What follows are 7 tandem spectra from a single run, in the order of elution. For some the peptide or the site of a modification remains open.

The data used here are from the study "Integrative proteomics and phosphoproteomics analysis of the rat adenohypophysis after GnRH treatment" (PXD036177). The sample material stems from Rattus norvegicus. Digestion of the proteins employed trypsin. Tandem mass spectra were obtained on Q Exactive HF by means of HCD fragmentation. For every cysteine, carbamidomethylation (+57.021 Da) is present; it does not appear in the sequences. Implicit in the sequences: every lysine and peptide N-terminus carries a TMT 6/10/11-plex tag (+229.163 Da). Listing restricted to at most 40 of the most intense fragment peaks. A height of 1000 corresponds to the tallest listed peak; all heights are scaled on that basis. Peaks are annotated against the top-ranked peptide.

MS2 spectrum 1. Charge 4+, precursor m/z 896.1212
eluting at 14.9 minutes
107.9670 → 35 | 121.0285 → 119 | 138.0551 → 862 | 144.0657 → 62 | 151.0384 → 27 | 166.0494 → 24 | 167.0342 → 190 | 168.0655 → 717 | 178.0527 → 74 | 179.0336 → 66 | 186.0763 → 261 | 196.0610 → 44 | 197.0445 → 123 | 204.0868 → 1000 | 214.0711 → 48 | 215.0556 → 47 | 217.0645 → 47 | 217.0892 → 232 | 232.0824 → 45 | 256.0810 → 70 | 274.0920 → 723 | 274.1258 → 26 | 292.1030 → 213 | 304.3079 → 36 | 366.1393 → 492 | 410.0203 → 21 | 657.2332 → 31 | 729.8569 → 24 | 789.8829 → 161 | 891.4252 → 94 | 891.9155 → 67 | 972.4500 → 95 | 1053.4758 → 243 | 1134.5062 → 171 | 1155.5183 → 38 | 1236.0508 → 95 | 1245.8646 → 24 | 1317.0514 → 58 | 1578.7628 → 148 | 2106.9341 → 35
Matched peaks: no ion series assigned
Sequence: none found

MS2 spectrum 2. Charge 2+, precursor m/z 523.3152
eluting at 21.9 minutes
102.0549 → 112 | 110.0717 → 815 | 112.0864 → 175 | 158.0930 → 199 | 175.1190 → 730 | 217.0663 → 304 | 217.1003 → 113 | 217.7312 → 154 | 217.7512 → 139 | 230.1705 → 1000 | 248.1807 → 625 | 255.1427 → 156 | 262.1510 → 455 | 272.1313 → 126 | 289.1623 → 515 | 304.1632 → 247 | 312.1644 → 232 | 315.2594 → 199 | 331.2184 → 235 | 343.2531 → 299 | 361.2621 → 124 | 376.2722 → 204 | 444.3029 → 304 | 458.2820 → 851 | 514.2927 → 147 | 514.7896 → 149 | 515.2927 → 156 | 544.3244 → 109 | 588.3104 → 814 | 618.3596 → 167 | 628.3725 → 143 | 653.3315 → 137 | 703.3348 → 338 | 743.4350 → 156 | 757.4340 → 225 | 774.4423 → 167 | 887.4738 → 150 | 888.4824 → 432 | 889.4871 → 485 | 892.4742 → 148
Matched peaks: y(1) = 175.1190 | y(5) = 515.2927 | y(6) = 628.3725 | b(1) = 331.2184 | b(4) = 618.3596 | b(6) = 774.4423 | y(1)-NH3 = 158.0930 | y(2)-NH3 = 255.1427 | y(3)-NH3 = 312.1644 | prec-NH3²⁺ = 514.7896 | imm R-NH3 = 112.0864 | tag ion = 230.1705
Sequence: TSLSVGPR
Conf.: good
Lower-ranked matches: none
Mods: only the fixed ones
Backbone bonds with an ion: 6 of 7

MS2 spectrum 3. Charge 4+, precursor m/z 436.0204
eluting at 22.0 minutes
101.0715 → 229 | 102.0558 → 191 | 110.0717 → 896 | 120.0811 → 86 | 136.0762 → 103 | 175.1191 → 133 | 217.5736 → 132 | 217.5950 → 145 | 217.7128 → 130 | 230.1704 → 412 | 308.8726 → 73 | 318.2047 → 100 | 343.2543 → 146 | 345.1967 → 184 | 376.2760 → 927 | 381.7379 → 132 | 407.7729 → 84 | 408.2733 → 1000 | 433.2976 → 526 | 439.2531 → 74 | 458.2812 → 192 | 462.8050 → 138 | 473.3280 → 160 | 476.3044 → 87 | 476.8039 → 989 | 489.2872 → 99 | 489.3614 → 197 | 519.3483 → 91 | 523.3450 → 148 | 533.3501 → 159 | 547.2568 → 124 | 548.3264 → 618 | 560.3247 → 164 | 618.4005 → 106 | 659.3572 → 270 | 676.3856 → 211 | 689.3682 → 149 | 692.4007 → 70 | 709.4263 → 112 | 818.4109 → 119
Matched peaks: no ion series assigned
Sequence: unidentified

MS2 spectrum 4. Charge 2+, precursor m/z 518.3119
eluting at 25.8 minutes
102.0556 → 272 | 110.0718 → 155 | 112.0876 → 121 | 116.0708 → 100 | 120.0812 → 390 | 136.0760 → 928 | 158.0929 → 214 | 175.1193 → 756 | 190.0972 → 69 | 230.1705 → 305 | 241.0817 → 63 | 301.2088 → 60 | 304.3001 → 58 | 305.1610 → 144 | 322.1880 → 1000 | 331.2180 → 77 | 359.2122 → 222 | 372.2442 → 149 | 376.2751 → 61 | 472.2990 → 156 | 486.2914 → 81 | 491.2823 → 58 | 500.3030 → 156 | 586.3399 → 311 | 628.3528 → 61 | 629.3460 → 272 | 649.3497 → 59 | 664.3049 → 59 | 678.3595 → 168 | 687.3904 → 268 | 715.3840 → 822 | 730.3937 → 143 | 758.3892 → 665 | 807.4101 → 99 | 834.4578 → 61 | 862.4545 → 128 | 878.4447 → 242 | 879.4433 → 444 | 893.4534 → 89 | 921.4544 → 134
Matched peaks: y(1) = 175.1193 | b(1) = 301.2088 | b(2) = 372.2442 | b(4) = 649.3497 | y(1)-NH3 = 158.0929 | imm R-NH3 = 112.0876 | imm Y = 136.0760 | tag ion = 230.1705
Sequence: AAYNLVR
Conf.: tentative
Lower-ranked matches: none

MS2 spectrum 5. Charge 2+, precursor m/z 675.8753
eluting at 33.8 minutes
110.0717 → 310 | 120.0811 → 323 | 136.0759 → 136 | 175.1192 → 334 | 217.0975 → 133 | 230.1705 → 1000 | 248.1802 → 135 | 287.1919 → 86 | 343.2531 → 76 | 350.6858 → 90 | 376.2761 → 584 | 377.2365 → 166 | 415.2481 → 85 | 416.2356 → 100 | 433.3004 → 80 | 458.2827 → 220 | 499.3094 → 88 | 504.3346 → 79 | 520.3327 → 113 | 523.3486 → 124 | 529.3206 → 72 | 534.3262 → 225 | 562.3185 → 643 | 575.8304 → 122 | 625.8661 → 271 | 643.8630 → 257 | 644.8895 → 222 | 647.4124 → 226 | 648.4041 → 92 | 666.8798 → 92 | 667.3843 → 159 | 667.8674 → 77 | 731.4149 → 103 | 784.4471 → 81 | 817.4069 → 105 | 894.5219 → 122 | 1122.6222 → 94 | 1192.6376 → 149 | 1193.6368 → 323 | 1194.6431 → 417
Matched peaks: no ion series assigned
Sequence: none found

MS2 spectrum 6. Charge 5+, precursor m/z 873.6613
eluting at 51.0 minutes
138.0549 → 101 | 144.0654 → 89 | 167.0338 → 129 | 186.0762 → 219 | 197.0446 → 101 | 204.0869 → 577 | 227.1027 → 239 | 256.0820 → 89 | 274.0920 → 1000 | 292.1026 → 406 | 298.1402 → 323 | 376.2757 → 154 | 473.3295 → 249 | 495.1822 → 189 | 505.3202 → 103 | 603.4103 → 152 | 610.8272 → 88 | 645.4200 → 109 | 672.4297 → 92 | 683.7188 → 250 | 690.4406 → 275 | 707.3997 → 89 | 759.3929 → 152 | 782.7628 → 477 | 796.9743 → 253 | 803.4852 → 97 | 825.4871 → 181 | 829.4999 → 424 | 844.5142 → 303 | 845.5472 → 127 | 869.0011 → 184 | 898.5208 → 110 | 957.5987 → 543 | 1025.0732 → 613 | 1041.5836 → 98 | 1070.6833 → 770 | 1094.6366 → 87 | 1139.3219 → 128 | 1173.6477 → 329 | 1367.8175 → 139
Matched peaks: no ion series assigned
Sequence: unidentified

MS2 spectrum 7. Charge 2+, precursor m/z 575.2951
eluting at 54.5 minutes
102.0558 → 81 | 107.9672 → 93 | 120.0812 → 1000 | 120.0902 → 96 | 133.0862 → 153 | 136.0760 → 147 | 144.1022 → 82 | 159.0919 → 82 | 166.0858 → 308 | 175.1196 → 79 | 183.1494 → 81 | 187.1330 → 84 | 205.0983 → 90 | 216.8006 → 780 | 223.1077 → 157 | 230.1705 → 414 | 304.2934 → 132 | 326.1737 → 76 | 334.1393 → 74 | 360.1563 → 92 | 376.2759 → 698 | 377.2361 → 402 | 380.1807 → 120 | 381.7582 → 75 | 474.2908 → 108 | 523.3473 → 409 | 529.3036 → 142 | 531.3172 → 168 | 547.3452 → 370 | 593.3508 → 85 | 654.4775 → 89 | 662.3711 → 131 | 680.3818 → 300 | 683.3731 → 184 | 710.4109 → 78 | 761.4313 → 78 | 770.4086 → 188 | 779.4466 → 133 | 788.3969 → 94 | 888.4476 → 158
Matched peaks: no ion series assigned
Sequence: none found